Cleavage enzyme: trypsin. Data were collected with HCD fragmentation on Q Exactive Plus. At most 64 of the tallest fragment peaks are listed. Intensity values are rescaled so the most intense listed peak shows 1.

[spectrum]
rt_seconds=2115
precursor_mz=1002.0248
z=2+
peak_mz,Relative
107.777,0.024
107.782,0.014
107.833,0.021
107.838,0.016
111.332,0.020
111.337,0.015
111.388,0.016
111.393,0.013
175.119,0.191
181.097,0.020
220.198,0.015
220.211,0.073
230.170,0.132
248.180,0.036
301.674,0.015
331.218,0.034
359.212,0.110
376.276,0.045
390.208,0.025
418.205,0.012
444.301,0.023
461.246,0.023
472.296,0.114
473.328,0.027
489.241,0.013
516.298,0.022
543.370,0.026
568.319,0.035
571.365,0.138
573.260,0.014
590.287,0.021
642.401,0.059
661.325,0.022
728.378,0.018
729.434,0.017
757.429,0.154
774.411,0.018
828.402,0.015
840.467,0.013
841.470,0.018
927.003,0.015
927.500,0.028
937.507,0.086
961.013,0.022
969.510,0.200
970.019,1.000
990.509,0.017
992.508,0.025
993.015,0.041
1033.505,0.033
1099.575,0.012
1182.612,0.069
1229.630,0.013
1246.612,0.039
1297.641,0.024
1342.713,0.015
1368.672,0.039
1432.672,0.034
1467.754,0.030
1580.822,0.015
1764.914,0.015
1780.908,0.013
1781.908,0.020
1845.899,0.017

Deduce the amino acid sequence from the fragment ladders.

With a charge of 2+, the precursor at m/z 1002.0248 amounts to 2002.035 Da as a neutral molecule.

We read the y series from the C-terminus, starting from water plus a proton (19.018):
y1 175.119: +156.101 = R
y3 418.205: +243.086 = a gap that fits D + Q, or E + N, or G + W (order open)
y4 489.241: +71.036 = A
y5 590.287: +101.046 = T
y6 661.325: +71.038 = A
y7 774.411: +113.086 = L/I
y? 1099.575: +325.164 = an unread stretch
y? 1246.612: +147.037 = M(+15.99)
y? 1432.672: +186.060 = a gap that fits W, or A + D, or E + G (order open)
Last y ion to MH+: 570.37 = an unread stretch

For the b series, read from the N-terminus and start from a proton (1.007):
b1 359.212: +358.205 = E with the terminal +229.16
b2 472.296: +113.084 = L/I
b3 571.365: +99.069 = V
b4 642.401: +71.036 = A
b5 757.429: +115.028 = D
b7 1033.505: +276.076 = a gap that fits E + M(+15.99) (order open)
b9 1229.630: +196.125 = a gap that fits P + V (order open)
b10 1342.713: +113.083 = L/I

b 1033.505 plus y 1099.575 differs from the neutral mass plus two protons by 129.03 = E

What the steps support is (tmt)-ELVADM(ox)E[196.125 Da]LATA[243.086 Da]R; they leave the rest open. L stands for leucine or isoleucine, which have the same mass.

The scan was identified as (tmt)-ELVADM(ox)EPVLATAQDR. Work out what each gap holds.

196.125 Da is PV, whose residues add up to 196.121.
243.086 Da is QD, whose residues add up to 243.086.
Total: 2002.024 Da calculated, 2002.035 Da from the precursor.

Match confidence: 99%
Identified fragments: 970.019 (p-CH4SO++) | 969.510 (b7-CH4SO) | 175.119 (y1) | 757.429 (b5) | 571.365 (b3) | 230.170 (tag ion) | 472.296 (b2) | 359.212 (b1) | 1182.612 (y11-CH4SO) | 642.401 (b4) | 993.015 (p-H2O++) | 1368.672 (y13-CH4SO) | 1246.612 (y11) | 1432.672 (y13) | 331.218 (a1) | 1033.505 (b7) | 543.370 (a3) | 1297.641 (y12-CH4SO) | 444.301 (a2) | 661.325 (y6) | 590.287 (y5) | 774.411 (y7) | 729.434 (a5) | 1580.822 (y15-CH4SO) | 1764.914 (b15-CH4SO) | 1342.713 (b10) | 573.260 (y5-NH3) | 1229.630 (b9) | 489.241 (y4) | 840.467 (b6-CH4SO) | 1099.575 (y10) | 418.205 (y3)